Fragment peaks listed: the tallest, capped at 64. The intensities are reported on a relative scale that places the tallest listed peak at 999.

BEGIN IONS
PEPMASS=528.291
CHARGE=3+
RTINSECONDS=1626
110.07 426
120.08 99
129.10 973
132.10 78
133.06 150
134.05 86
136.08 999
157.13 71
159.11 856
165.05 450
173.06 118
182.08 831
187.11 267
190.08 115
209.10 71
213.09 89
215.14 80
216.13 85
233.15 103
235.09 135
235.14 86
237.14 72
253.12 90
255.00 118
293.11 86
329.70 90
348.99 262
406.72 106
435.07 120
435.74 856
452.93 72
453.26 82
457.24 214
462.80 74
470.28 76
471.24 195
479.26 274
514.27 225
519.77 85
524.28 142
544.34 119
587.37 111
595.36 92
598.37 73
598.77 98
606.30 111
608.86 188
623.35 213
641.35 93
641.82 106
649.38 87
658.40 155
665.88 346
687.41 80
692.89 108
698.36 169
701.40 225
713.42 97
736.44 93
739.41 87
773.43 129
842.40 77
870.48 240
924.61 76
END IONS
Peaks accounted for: immonium Y at 136.08; a2 at 157.13; y1 at 182.08; y2 at 253.12; b8^2 at 462.80; b4 at 470.28; b9^2 at 544.34; b5 at 598.37; b10^2 at 608.86; b11^2 at 665.88; b12-NH3^2 at 692.89; b12^2 at 701.40; b8 at 924.61
Candidates:
#1 ALREKKVVYENAY (confidence 0.99)
Chemical formula: C72H115N19O21 | Monoisotopic mass: 1581.8515 Da | Intensity explained: 26% | Protein match: Thioredoxin reductase 1, cytoplasmic (TXNRD1, Q16881) | Location: 269-281 | Neutral mass: 1581.851 Da | Order not shown by the fragments: A1-E4, K6-V8

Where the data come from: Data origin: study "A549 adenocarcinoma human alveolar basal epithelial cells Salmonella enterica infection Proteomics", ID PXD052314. Species in the dataset: Escherichia coli and Homo sapiens. Sample details: strain: A549; material: cells. Take into account that no protease digestion was applied to these peptides. The mass spectrometer used was Orbitrap Exploris 480, with HCD as the fragmentation method.